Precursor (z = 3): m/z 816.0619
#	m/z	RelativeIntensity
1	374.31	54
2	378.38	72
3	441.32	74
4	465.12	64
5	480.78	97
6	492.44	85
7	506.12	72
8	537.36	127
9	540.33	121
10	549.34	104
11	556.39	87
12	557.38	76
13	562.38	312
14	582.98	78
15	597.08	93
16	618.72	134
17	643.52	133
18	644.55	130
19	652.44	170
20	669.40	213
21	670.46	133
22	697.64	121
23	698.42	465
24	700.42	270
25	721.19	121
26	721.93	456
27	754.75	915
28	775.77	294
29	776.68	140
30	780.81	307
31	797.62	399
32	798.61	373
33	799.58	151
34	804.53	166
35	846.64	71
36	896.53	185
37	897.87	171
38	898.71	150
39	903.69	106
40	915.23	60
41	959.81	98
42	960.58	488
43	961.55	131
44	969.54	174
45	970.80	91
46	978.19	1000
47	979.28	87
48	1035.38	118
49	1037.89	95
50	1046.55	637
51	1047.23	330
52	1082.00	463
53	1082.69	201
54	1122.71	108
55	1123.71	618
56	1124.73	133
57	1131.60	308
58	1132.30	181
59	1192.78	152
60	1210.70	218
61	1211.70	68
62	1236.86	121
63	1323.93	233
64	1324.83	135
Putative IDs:
* AIVAHC[Carbamidomethyl]EDNSLIYGGAMHEGK[Label:13C(6)15N(2)]R[Label:13C(6)15N(4)] | high, 99%
Formula: C90[13C]12H162N26[15N]6O33S2 | Theoretical neutral mass: 2445.1648 Da | Matched intensity: 57% | Backbone bonds with an ion: 15 of 21 | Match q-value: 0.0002 | Source protein: Dihydroorotase (pyrC, P65905) | Protein's organism: Staphylococcus aureus | Order not fixed by the main ion series: A1-V3, A16-H18, G20-R22
Fragment ions: 378.38 is y3, 492.44 is b5, 506.12 is b9^2, 549.34 is b10^2, 556.39 is y15^3, 562.38 is y10^2, 597.08 is b11-H2O^2, 652.44 is b6, 698.42 is y18^3, 721.93 is y19^3, 754.75 is y20^3 or b21^3, 846.64 is y7, 896.53 is b8, 903.69 is y8, 960.58 is y9, 961.55 is y9 M+1, 970.80 is b18^2, 978.19 is y17^2, 1035.38 is b19^2, 1046.55 is y18^2, 1082.00 is y19^2, 1122.71 is b21-H2O^2 or y20-H2O^2, 1123.71 is y10, 1124.73 is y10 M+1, 1131.60 is y20^2 or b21^2, 1210.70 is b11, 1211.70 is b11 M+1, 1236.86 is y11

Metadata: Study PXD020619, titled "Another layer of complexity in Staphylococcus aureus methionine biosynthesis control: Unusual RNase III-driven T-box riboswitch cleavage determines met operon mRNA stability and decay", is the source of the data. The sample was prepared from Staphylococcus aureus subsp. aureus str. Newman. Sample conditions: strain: Newman; material: cells; medium: chemically defined medium without methionine; treatment: methionine addition after methionine deprivation; dose: 10 mM methionine. The peptides result from digestion with trypsin. The fragment scans are low resolution (about ±0.5 m/z).